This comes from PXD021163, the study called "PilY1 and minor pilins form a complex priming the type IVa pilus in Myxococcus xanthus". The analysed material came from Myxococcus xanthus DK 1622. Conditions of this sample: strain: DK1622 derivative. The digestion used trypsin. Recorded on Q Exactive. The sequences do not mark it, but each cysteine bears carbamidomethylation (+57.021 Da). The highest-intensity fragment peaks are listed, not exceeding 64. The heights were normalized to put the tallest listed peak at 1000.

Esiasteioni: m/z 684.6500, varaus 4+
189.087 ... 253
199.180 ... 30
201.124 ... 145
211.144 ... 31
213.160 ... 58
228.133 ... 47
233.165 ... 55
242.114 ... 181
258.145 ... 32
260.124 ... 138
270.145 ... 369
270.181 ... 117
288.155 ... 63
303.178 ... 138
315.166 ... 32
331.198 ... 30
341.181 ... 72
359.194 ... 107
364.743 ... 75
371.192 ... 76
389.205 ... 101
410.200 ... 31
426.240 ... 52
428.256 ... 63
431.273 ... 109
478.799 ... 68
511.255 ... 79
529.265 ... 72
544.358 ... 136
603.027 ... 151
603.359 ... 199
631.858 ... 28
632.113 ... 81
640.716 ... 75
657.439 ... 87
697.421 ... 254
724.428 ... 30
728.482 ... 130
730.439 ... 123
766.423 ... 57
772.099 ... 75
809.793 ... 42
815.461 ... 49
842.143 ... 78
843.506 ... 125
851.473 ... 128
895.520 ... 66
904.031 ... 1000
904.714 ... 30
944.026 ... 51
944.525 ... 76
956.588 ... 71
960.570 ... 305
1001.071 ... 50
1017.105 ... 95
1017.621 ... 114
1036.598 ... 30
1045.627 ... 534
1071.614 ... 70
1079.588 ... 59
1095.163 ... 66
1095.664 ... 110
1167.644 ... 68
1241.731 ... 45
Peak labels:
ion	m/z
y3 +GAR	303.178
y4 +K	431.273
y5 +L	544.358
y6 +L	657.439
y7 +A	728.482
y7(2+)	364.743
y8 +D	843.506
y9 +I	956.588
y9(2+)	478.799
y10 +D	1071.614
y12 +GL	1241.731
y17(2+)	904.031
y17(3+)	603.027
y18(2+) +L	960.570
y18(3+)	640.716
y20(2+) +GL	1045.627
y20(3+)	697.421
y21(2+) +V	1095.163
y21(3+)	730.439
b2 +TS	189.087
b3 +V	288.155
b4 +T	389.205
y17-17(2+)	895.520
b3-18	270.145
b4-18	371.192
b6-18	529.265
VT internal	201.124
LP internal	211.144
AVG internal	228.133
TSA-18 internal	242.114
SAV internal	258.145
TSA internal	260.124
VGL internal	270.181
SAVG internal	315.166
VTSA internal	359.194
y17(3+)+i	603.359
y21(2+)+i	1095.664
Top hit: TSVTSAVGLLPARLQGLDIDALLKGAR [99%]
Monoisotopic mass: 2734.5705 Da
Mass error: +0.1 ppm
Neutral mass: 2734.571 Da